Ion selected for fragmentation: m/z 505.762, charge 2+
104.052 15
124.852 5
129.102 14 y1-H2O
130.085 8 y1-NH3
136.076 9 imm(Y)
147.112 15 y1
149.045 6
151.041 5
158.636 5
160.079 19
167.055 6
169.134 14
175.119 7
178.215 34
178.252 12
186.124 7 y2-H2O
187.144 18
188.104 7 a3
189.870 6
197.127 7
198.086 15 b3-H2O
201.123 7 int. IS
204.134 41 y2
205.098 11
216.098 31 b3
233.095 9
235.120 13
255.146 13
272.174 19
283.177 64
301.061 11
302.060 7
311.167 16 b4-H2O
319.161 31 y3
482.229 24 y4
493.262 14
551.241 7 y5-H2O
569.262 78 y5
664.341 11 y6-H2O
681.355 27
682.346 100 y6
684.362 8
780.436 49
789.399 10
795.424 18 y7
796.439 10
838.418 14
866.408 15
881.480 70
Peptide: GGTIISYDGK [firm]
Modifications: none
Formula: C44H71N11O16
Matched intensity: 46%
Cleavages seen: 7 of 9
Measured neutral mass: 1009.509 Da
Order taken from the database: G1-T3

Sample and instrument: In terms of species, the sample is from Pyropia haitanensis. Sample details: material: thalli; treatment: hydrated (control). Proteins were digested with trypsin. MS/MS on Orbitrap Fusion Lumos, fragmentation by HCD.